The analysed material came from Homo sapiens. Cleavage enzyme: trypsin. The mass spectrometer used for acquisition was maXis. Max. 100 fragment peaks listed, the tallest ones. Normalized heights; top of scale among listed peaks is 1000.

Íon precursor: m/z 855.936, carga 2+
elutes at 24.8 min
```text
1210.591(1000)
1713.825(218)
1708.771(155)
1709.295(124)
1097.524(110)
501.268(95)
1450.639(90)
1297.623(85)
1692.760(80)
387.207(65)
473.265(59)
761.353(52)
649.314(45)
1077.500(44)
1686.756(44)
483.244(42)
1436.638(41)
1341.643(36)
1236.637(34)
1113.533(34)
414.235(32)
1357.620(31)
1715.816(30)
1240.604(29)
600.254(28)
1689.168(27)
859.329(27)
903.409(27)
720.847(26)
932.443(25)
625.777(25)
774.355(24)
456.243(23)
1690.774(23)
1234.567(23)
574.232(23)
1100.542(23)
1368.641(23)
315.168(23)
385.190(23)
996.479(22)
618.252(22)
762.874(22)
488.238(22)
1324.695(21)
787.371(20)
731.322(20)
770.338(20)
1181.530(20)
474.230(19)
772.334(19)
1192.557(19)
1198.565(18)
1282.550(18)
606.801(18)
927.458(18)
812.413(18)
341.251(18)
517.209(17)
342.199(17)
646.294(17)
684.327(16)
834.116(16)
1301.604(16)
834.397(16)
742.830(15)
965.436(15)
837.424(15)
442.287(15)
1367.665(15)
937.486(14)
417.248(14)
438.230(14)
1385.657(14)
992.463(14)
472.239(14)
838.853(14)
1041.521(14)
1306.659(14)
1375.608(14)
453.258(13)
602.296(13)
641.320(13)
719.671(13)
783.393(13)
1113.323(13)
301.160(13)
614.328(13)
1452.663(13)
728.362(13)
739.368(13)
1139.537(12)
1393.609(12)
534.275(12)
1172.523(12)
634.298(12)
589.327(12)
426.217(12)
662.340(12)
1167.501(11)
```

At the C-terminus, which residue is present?
Arginine, written R.

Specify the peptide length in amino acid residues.
It has 15 residues.

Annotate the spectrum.
646.294 = y(5), 774.355 = y(6) +Q, 903.409 = y(7) +E, 1113.533 = y(9) +PL, 1210.591 = y(10) +P, 1297.623 = y(11) +S, 649.314 = y(11)++, 762.874 = y(13)++ +NL, 812.413 = y(14)++ +V, 414.235 = b(4), 501.268 = b(5) +S, 937.486 = b(9), 1306.659 = b(12)-H2O, 315.168 = internal NLS, 517.209 = internal EQC[+57.0215]V

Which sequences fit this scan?
SVNLSPPLEQC[+57.0215]VPDR
Est. probability: 0.90
Lower-ranked matches: none

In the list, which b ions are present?
b4, b5 and b9.

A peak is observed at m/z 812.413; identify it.
Ion: y(14)++. m/z: 812.413. Corresponds to the last 14 residues (VNLSPPLEQCVPDR), charge 2+.